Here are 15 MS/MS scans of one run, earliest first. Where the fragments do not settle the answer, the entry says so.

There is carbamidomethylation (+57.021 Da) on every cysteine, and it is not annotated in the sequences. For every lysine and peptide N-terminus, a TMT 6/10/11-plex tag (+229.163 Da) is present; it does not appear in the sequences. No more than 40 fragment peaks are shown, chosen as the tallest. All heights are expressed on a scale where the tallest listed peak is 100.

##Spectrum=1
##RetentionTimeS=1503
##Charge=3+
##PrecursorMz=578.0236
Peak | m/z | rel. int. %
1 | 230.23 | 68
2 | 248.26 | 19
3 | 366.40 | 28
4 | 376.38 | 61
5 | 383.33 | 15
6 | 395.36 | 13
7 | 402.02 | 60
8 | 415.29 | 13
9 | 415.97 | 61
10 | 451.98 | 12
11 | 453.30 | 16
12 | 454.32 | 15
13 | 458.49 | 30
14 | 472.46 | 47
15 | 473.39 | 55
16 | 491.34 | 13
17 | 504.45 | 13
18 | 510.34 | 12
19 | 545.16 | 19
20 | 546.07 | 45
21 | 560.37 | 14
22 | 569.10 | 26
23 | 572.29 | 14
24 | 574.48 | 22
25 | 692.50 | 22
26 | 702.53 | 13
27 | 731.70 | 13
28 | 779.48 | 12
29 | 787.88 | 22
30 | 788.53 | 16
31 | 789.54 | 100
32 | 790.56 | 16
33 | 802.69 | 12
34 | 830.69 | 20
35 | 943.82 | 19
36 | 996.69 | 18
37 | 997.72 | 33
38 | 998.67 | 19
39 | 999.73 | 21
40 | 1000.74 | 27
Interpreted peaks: 366.40 -> b_3^2+ | 376.38 -> y_1 | 395.36 -> y_5^2+ | 415.97 -> b_4^2+ | 451.98 -> y_6^2+ | 472.46 -> b_5^2+ | 473.39 -> y_2-H2O | 491.34 -> y_2 | 545.16 -> y_8^2+ | 569.10 -> b_7-H2O^2+ | 572.29 -> p-H2O^3+ | 692.50 -> y_4 | 731.70 -> b_3 | 789.54 -> y_5 | 790.56 -> y_5 isotope | 802.69 -> a_4 | 830.69 -> b_4 | 943.82 -> b_5
Possible peptides:
- KGSVLPNSDK: confident, 99%
Intensity explained: 51%; Protein match: Sterol carrier protein 2 (SCP2, P22307); Organism: Homo sapiens; Measured neutral mass: 1731.049 Da

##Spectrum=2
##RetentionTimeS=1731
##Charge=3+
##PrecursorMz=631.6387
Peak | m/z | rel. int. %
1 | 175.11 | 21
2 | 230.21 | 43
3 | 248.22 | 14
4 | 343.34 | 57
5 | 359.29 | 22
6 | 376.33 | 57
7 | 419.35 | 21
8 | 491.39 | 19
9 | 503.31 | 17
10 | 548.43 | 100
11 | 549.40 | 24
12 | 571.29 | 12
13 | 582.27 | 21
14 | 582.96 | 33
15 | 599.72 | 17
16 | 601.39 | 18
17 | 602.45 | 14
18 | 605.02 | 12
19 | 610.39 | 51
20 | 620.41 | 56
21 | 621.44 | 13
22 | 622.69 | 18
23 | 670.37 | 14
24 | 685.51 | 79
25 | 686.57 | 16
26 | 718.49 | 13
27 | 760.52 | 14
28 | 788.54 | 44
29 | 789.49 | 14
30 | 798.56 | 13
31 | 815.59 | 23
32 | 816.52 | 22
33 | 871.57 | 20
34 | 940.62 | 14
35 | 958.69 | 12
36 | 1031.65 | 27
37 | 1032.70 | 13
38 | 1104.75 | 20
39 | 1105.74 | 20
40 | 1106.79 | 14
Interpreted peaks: 343.34 -> y_4^2+ | 359.29 -> b_4^2+ or y_1-NH3 | 376.33 -> y_1 | 491.39 -> y_2 | 548.43 -> y_3 | 549.40 -> y_3 isotope | 605.02 -> b_8^2+ | 620.41 -> b_3 | 621.44 -> b_3 isotope | 685.51 -> y_4 | 686.57 -> y_4 isotope | 760.52 -> a_5 | 788.54 -> b_5 | 789.49 -> b_5 isotope | 798.56 -> y_5 | 940.62 -> y_6-H2O | 958.69 -> y_6
Possible peptides:
- DGW[Dioxidation]PAM[Oxidation]CIHGDK: fairly confident, 85%
Intensity explained: 54%; Protein match: Probable ATP-dependent RNA helicase DDX17 (DDX17, Q92841); Organism: Homo sapiens; Measured neutral mass: 1891.894 Da

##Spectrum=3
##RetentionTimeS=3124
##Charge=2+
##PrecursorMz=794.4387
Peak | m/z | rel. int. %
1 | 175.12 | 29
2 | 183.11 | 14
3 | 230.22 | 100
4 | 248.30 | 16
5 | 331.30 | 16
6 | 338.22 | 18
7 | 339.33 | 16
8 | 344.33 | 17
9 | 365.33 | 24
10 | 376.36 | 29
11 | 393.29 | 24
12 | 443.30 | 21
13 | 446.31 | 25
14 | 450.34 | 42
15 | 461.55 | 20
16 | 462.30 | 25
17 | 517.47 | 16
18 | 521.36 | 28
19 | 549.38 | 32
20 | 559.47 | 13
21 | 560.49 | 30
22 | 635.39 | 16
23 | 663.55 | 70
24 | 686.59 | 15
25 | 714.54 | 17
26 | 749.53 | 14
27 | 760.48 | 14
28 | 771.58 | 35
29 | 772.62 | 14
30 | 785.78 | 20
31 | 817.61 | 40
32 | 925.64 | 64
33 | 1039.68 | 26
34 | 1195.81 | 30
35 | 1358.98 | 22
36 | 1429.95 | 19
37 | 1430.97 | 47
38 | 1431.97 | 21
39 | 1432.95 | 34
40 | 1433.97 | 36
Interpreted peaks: 175.12 -> y_1 | 365.33 -> a_1 | 393.29 -> b_1 | 450.34 -> b_2 | 462.30 -> y_4 | 521.36 -> a_3 | 549.38 -> b_3 | 635.39 -> a_4 | 663.55 -> b_4 | 760.48 -> b_5 | 771.58 -> y_7 | 772.62 -> y_7 isotope | 785.78 -> p-H2O^2+ | 817.61 -> b_6 | 925.64 -> y_9 | 1039.68 -> y_10 | 1195.81 -> y_12
Possible peptides:
- YGVNPGPIVGTT[Formyl]R: tentative, 45%
- YGVNPGPIVGT[Formyl]TR: tentative, 45%
Protein match: Lamina-associated polypeptide 2, isoform alpha (TMPO, P42166); Organism: Homo sapiens; Measured neutral mass: 1586.863 Da

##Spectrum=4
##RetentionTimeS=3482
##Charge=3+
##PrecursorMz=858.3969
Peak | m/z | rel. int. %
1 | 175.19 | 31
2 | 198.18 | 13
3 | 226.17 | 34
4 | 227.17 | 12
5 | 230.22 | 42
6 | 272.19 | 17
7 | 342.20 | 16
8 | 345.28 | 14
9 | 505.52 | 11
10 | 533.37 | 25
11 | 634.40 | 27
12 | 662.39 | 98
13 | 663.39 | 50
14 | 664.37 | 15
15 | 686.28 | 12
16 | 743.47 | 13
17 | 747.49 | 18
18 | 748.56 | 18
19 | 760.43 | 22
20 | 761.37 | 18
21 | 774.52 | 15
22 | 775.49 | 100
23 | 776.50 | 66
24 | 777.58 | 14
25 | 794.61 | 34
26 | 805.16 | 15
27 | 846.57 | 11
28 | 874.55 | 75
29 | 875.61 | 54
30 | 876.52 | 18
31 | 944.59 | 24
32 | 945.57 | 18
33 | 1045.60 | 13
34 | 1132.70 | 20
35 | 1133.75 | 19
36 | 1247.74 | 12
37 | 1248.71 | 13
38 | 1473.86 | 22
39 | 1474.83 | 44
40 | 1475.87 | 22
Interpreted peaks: 175.19 -> y_1 | 345.28 -> b_1 | 533.37 -> b_3 | 634.40 -> a_4 | 662.39 -> b_4 | 743.47 -> y_19^3+ or y_5-NH3 | 747.49 -> a_5 | 760.43 -> y_5 | 775.49 -> b_5 | 846.57 -> a_6 | 874.55 -> b_6 | 875.61 -> b_6 isotope | 944.59 -> y_7 | 945.57 -> y_7 isotope | 1045.60 -> y_8 | 1132.70 -> y_9 | 1247.74 -> y_10 | 1473.86 -> y_12
Possible peptides:
- DGMELVPQPEDSTAICQCHR isolated at M+1: fairly confident, 90%
Intensity explained: 54%; Protein match: Protein O-glucosyltransferase 3 (POGLUT3, Q7Z4H8); Organism: Homo sapiens; Measured neutral mass: 2572.169 Da (M+1 peak)

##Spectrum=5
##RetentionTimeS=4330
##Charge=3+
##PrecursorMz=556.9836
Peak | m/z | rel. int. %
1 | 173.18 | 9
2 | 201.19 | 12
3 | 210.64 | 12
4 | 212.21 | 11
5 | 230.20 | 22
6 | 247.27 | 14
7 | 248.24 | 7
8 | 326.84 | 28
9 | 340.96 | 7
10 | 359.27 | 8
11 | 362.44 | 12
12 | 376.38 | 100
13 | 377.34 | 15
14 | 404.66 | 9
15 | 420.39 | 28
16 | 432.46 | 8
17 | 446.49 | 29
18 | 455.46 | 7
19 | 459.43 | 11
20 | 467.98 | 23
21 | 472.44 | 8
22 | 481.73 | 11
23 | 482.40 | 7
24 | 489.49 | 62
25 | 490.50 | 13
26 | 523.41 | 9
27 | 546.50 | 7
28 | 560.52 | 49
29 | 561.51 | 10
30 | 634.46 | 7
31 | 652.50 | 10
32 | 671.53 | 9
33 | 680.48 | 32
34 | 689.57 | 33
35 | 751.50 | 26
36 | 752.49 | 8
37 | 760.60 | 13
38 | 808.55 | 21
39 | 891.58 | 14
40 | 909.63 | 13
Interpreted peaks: 340.96 -> b_3^2+ | 359.27 -> y_1-NH3 | 376.38 -> y_1 | 377.34 -> y_1 isotope | 420.39 -> b_1 | 446.49 -> b_6-H2O^2+ | 455.46 -> b_6^2+ | 472.44 -> y_2-NH3 | 489.49 -> y_2 | 490.50 -> y_2 isotope | 546.50 -> b_8-H2O^2+ | 560.52 -> y_3 | 561.51 -> y_3 isotope | 652.50 -> a_3 | 671.53 -> y_4-H2O | 680.48 -> b_3 | 689.57 -> y_4 | 751.50 -> b_4 | 752.49 -> b_4 isotope | 760.60 -> y_5 | 808.55 -> b_5 | 891.58 -> b_6-H2O | 909.63 -> b_6
Possible peptides:
- W[Trp->Kynurenin]PYAGTAEAIK: fairly confident, 90%
Intensity explained: 71%; Protein match: Glutamine amidotransferase-like class 1 domain-containing protein 3, mitochondrial (GATD3, P0DPI2); Organism: Homo sapiens; Measured neutral mass: 1667.929 Da

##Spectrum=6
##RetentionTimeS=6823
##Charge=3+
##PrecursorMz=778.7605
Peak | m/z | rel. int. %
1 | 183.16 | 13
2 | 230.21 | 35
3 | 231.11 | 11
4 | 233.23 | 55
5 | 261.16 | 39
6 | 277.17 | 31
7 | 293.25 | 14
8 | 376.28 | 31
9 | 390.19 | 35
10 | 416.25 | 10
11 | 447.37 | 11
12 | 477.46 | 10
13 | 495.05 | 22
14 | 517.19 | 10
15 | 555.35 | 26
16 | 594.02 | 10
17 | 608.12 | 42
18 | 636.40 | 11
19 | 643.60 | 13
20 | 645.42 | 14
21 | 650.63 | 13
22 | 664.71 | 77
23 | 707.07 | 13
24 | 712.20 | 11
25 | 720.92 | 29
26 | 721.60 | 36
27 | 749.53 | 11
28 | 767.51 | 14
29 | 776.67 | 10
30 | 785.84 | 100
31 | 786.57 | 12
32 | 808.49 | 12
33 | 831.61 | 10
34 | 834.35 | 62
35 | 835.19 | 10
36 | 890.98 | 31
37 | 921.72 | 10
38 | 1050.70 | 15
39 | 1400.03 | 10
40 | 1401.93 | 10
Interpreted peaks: 277.17 -> y_2-H2O | 495.05 -> b_5^2+ | 555.35 -> y_4 | 608.12 -> b_7^2+ | 664.71 -> b_8^2+ | 712.20 -> b_9-H2O^2+ | 720.92 -> b_9^2+ | 776.67 -> b_10-H2O^2+ | 785.84 -> b_10^2+ | 831.61 -> a_4 | 834.35 -> b_11^2+ | 890.98 -> b_12^2+
Possible peptides:
- TNGKEPELLEPIPYEF: leaning, 80%
Measured neutral mass: 2333.260 Da

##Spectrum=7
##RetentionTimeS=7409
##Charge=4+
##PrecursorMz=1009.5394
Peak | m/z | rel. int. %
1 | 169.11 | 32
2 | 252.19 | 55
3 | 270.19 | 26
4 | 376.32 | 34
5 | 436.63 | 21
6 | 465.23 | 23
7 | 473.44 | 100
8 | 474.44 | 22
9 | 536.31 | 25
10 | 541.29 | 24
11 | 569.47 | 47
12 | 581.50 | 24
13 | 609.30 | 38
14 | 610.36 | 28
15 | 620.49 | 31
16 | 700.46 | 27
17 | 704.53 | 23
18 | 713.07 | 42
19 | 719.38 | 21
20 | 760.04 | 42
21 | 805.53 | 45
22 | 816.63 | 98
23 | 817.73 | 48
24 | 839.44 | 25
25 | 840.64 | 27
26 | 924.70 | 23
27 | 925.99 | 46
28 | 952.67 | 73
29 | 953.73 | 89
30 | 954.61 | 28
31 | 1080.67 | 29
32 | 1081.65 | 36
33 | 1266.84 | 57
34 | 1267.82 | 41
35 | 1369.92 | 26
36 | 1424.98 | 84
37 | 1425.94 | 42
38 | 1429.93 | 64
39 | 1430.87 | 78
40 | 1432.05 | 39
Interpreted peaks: 376.32 -> y_1 | 473.44 -> y_2 | 474.44 -> y_2 isotope | 620.49 -> y_3 | 704.53 -> b_4 | 713.07 -> y_11^2+ | 719.38 -> y_4 | 805.53 -> b_5 | 816.63 -> y_5 | 817.73 -> y_5 isotope | 924.70 -> a_6 | 952.67 -> b_6 | 953.73 -> y_6 | 1080.67 -> b_7 | 1266.84 -> b_9 | 1267.82 -> b_9 isotope | 1424.98 -> y_11 | 1429.93 -> b_10
Possible peptides:
- VM[Oxidation]EVTFQGEYPATLVSQGAEIIPSGTEHPVFPK isolated at M+2: fairly confident, 85%
Intensity explained: 55%; Protein match: FMR1-interacting protein NUFIP2 (NUFIP2, Q7Z417); Organism: Homo sapiens; Measured neutral mass: 4034.128 Da (M+2 peak)

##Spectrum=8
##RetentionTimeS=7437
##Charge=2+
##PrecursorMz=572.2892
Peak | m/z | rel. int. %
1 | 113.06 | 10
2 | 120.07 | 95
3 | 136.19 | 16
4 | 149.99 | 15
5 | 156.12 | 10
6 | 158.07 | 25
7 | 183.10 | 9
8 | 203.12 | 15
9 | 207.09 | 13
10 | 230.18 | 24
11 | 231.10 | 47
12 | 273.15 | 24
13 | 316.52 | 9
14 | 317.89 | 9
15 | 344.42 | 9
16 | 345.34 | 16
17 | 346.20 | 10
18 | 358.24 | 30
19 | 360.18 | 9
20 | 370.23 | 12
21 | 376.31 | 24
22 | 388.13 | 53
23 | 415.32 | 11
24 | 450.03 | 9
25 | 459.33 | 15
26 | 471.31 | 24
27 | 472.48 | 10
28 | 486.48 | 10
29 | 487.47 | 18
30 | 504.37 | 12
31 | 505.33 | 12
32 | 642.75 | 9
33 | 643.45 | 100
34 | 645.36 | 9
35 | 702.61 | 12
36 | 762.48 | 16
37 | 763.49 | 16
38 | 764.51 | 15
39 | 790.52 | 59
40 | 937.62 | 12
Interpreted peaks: 120.07 -> immonium F | 149.99 -> y_1 | 207.09 -> y_2 | 358.24 -> b_1 | 471.31 -> b_2 | 472.48 -> b_2 isotope | 643.45 -> b_4 | 762.48 -> a_5 | 790.52 -> b_5 | 937.62 -> b_6
Possible peptides:
- QLGDFFGM: confident, 99%
Intensity explained: 44%; Protein match: Protein Red (IK, Q13123); Organism: Homo sapiens; Measured neutral mass: 1142.564 Da

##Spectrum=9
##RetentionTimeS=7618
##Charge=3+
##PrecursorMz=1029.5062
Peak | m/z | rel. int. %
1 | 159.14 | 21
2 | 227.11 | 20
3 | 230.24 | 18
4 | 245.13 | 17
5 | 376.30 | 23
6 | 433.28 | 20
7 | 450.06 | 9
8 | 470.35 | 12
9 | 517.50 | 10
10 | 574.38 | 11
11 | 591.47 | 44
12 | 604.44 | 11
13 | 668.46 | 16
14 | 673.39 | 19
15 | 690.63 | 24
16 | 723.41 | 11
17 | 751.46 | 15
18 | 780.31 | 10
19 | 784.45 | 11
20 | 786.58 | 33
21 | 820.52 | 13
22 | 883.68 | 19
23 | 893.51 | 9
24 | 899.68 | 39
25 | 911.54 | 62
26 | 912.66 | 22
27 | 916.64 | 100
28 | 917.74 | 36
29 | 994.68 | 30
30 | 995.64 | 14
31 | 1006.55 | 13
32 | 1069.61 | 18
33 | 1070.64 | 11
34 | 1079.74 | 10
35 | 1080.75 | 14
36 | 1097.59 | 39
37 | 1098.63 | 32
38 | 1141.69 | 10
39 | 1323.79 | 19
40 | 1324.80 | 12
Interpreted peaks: 159.14 -> immonium W | 376.30 -> y_1 | 433.28 -> y_2 | 517.50 -> b_3 or y_3-NH3 | 574.38 -> y_4-NH3 | 591.47 -> y_4 | 604.44 -> b_4 | 690.63 -> y_5 | 751.46 -> b_5 | 893.51 -> b_6-H2O | 911.54 -> b_6 | 912.66 -> b_6 isotope | 916.64 -> y_7 | 917.74 -> y_7 isotope | 1069.61 -> a_7 | 1079.74 -> y_8 | 1097.59 -> b_7 | 1098.63 -> b_7 isotope | 1323.79 -> b_9 | 1324.80 -> b_9 isotope
Possible peptides:
- SAESFCWPEWGLAEQYPEVGTGK: confident, 99%
Intensity explained: 61%; Protein match: Multifunctional procollagen lysine hydroxylase and glycosyltransferase LH3 (PLOD3, O60568); Organism: Homo sapiens; Measured neutral mass: 3085.497 Da

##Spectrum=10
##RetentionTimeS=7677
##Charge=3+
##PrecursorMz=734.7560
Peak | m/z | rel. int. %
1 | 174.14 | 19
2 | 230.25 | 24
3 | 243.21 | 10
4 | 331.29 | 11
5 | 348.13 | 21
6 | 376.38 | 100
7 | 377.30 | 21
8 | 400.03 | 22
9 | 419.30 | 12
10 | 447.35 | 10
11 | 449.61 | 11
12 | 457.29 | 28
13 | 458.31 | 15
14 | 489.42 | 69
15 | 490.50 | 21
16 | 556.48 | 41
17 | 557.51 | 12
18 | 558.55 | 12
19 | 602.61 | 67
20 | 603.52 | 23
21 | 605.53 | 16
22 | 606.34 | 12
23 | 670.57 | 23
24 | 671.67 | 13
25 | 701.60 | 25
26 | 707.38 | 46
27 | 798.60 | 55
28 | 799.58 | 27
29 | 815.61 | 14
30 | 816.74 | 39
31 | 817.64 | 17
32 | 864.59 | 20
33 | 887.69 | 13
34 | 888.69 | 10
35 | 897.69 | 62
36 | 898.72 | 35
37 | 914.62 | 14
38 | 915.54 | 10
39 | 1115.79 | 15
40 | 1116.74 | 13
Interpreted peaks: 376.38 -> y_1 | 377.30 -> y_1 isotope | 400.03 -> b_5^2+ or y_5-H2O^2+ | 449.61 -> b_6^2+ | 457.29 -> b_2 | 489.42 -> y_2 | 490.50 -> y_2 isotope | 556.48 -> b_3 | 557.51 -> b_3 isotope | 558.55 -> b_7^2+ | 602.61 -> y_3 | 603.52 -> y_3 isotope | 670.57 -> b_4 | 671.67 -> b_4 isotope | 701.60 -> y_4 | 798.60 -> b_5 | 799.58 -> b_5 isotope | 816.74 -> y_5 | 817.64 -> y_5 isotope | 864.59 -> y_13-H2O^2+ | 887.69 -> y_6 | 897.69 -> b_6 | 898.72 -> b_6 isotope | 1115.79 -> b_7 | 1116.74 -> b_7 isotope
Possible peptides:
- QVVNQVW[Dioxidation]EAADVLIK: fairly confident, 90%
Intensity explained: 76%; Protein match: E3 ubiquitin-protein ligase HUWE1 (HUWE1, Q7Z6Z7); Organism: Homo sapiens; Measured neutral mass: 2201.246 Da

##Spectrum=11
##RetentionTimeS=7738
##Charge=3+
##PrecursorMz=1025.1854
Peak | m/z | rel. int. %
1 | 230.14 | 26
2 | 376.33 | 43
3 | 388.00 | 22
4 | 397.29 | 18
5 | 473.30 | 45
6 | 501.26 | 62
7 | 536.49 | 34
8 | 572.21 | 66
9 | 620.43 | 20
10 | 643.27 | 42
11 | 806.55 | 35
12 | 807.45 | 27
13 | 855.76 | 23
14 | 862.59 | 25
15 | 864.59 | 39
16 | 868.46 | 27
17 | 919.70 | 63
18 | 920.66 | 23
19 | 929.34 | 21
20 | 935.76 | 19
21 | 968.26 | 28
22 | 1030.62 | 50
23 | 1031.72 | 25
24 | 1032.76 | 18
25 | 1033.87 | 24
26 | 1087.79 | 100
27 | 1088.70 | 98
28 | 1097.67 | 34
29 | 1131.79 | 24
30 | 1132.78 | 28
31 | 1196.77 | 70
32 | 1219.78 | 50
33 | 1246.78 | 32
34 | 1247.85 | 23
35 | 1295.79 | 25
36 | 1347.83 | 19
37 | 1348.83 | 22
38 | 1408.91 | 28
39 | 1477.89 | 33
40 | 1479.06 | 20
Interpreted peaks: 620.43 -> b_3 | 806.55 -> b_5 | 862.59 -> y_8 | 919.70 -> b_6 or b_14-H2O^2+ | 1033.87 -> b_16-H2O^2+ | 1087.79 -> y_10 | 1097.67 -> b_17-H2O^2+ | 1131.79 -> b_8 | 1246.78 -> b_9 | 1247.85 -> b_9 isotope | 1347.83 -> y_12
Possible peptides:
- W[Dioxidation]GDSVLLVDLTHEEMPQSIVEATSR: doubtful, 35%
Measured neutral mass: 3072.534 Da

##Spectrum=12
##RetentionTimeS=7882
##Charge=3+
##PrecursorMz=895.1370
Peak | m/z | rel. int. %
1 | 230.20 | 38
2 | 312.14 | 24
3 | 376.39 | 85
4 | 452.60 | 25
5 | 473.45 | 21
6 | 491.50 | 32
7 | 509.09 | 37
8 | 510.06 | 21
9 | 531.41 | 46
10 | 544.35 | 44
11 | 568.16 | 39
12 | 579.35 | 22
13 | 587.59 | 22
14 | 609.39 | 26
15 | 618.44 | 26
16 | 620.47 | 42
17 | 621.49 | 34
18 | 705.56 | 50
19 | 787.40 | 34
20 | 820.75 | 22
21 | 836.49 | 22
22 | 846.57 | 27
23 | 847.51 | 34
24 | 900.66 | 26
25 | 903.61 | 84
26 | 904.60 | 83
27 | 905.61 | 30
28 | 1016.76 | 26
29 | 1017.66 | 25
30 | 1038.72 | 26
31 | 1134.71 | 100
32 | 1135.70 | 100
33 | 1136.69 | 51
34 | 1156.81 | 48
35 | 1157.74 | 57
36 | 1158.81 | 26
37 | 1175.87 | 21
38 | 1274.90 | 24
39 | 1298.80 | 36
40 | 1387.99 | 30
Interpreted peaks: 376.39 -> y_1 | 452.60 -> b_7^2+ | 473.45 -> y_2-H2O | 491.50 -> y_2 | 531.41 -> b_3 | 568.16 -> y_8^2+ | 618.44 -> b_4 | 705.56 -> y_4 | 820.75 -> y_5 | 846.57 -> b_6 | 903.61 -> b_7 | 1016.76 -> b_8 | 1134.71 -> y_8
Possible peptides:
- SVN[Deamidated]SLDGLASVLYPGCDTLDK: fairly confident, 95%
Intensity explained: 37%; Protein match: Fatty acid CoA ligase Acsl3 (ACSL3, O95573); Organism: Homo sapiens; Measured neutral mass: 2682.389 Da

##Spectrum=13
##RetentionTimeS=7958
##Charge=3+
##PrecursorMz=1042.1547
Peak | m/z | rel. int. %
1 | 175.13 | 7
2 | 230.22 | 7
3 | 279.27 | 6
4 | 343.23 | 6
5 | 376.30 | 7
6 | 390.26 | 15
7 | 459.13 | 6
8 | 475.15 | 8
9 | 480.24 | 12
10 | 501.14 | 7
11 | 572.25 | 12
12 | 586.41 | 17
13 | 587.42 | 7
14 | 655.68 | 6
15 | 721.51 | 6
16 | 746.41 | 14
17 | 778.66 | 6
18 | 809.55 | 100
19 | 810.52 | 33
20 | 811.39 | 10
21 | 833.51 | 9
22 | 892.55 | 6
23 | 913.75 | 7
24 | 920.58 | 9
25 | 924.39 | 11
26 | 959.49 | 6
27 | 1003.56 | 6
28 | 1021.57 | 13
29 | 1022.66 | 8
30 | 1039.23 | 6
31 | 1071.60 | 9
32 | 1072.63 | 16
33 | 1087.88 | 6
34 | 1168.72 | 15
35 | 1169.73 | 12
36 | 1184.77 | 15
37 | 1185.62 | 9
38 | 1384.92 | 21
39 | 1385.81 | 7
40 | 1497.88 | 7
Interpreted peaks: 175.13 -> y_1 | 390.26 -> b_1 | 480.24 -> y_4 | 586.41 -> b_3 | 587.42 -> b_3 isotope | 746.41 -> b_4 | 809.55 -> y_7 | 810.52 -> y_7 isotope | 833.51 -> b_5 | 892.55 -> a_6 | 920.58 -> b_6 | 924.39 -> y_8 | 1003.56 -> b_7-H2O | 1021.57 -> b_7 | 1022.66 -> b_7 isotope | 1071.60 -> y_9 | 1168.72 -> b_8 | 1169.73 -> b_8 isotope | 1184.77 -> y_10 | 1185.62 -> y_10 isotope | 1384.92 -> b_10 | 1385.81 -> b_10 isotope
Possible peptides:
- CPVCSSTFTDLEANQLFDPMTGTFR isolated at M+1: confident, 99%
Intensity explained: 73%; Protein match: General transcription factor IIE subunit 1 (GTF2E1, P29083); Organism: Homo sapiens; Measured neutral mass: 3123.442 Da (M+1 peak)

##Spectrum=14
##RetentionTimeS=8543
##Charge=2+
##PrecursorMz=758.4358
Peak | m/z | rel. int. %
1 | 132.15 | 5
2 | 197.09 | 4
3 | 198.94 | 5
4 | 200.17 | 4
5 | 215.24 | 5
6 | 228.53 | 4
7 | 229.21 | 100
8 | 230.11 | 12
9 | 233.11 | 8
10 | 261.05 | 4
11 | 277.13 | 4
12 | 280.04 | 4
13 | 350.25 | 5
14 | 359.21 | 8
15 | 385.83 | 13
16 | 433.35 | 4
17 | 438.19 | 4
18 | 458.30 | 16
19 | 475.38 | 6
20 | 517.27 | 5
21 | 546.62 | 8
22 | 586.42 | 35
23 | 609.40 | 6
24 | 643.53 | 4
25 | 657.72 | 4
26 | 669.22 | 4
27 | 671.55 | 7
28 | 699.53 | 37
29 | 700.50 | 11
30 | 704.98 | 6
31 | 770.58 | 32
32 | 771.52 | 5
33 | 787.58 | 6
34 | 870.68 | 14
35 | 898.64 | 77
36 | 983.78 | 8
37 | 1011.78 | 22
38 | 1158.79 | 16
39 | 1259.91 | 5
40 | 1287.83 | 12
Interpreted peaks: 132.15 -> y_1 | 229.21 -> y_2 | 359.21 -> b_1 | 458.30 -> b_2 | 586.42 -> b_3 | 671.55 -> a_4 | 699.53 -> b_4 | 700.50 -> b_4 isotope | 770.58 -> b_5 | 771.52 -> b_5 isotope | 870.68 -> a_6 | 898.64 -> b_6 | 983.78 -> a_7 | 1011.78 -> b_7 | 1158.79 -> b_8 | 1259.91 -> a_9 | 1287.83 -> b_9
Possible peptides:
- EVQLAQIFEPL: confident, 99%
Intensity explained: 76%; Protein match: Sister chromatid cohesion protein PDS5 homolog A (PDS5A, Q29RF7); Organism: Homo sapiens; Measured neutral mass: 1514.857 Da

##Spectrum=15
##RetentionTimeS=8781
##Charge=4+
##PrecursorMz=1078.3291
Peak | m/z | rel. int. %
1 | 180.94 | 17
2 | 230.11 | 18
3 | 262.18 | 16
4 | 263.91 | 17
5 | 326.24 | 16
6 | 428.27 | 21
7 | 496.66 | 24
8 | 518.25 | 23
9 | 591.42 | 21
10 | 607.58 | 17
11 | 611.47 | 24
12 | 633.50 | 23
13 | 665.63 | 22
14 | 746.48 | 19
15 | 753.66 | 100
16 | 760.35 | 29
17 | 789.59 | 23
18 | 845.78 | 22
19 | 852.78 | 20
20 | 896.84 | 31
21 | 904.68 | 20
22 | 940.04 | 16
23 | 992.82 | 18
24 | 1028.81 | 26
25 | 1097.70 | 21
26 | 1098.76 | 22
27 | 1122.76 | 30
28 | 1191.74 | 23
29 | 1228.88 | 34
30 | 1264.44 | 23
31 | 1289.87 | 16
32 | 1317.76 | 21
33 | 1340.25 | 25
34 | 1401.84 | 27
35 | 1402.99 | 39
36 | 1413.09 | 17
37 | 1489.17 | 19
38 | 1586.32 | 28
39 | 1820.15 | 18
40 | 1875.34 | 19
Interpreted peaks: 591.42 -> y_3 | 753.66 -> b_5 | 1028.81 -> b_8 | 1097.70 -> b_9-H2O | 1191.74 -> y_9 | 1228.88 -> b_10 | 1401.84 -> y_11 | 1489.17 -> y_12 | 1875.34 -> y_34-H2O^2+
Possible peptides:
- ISLPITSSSLPTFNFSSPEITTSSPSPINSSQALTNK isolated at M+1: tentative, 60%
Measured neutral mass: 4309.287 Da (M+1 peak)

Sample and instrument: The sample comes from Homo sapiens. Proteins were proteolysed with trypsin. Acquired on Orbitrap Fusion with HCD. The fragment scans are low resolution (about ±0.5 m/z).